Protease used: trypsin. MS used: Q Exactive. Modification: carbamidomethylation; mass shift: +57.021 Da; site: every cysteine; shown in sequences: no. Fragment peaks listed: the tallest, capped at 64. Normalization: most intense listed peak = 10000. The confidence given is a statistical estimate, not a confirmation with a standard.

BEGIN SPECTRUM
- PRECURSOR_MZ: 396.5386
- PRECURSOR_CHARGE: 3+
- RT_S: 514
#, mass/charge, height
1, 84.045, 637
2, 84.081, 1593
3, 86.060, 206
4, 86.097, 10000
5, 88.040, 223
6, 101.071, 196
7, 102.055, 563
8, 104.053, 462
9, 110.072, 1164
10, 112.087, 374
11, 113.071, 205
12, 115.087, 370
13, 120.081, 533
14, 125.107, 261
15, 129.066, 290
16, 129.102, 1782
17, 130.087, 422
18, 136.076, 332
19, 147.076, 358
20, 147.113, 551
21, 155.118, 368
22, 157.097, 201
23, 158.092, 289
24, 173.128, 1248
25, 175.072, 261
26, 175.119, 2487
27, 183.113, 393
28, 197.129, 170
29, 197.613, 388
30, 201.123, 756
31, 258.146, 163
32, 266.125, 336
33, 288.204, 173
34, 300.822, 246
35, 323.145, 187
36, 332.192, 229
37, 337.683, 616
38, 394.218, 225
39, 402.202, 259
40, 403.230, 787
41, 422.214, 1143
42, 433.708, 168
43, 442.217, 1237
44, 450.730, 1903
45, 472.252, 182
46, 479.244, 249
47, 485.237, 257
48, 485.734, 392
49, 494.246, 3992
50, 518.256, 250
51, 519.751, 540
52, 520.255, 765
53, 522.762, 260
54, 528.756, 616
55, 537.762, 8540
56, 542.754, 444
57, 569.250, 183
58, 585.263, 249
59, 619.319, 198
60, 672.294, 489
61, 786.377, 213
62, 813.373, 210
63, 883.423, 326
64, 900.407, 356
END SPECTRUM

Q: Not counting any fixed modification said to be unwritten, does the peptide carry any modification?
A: Nope.

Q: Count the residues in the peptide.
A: Length: 10 residues.

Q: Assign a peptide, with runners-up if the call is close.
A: LSSPERDVER
Assignment confidence: secure
Alternative assignments: none close

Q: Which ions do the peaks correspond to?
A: 84.045 [immonium E-H2O] | 86.097 [immonium L/I] | 88.040 [immonium D] | 102.055 [immonium E] | 112.087 [immonium R-NH3] | 147.076 [internal-SS-CO] | 158.092 [y1-NH3] | 173.128 [a2] | 175.072 [internal-SS] | 175.119 [y1] | 183.113 [b2-H2O] | 201.123 [b2] | 300.822 [y7+++] | 337.683 [y5++] | 402.202 [y6++] | 403.230 [y3] | 442.217 [y7-NH3++] | 450.730 [y7++] | 485.237 [y8-H2O++] | 485.734 [y8-NH3++] | 494.246 [y8++] | 518.256 [y4] | 528.756 [y9-H2O++] | 537.762 [y9++] | 786.377 [y6-NH3] | 883.423 [y7-NH3]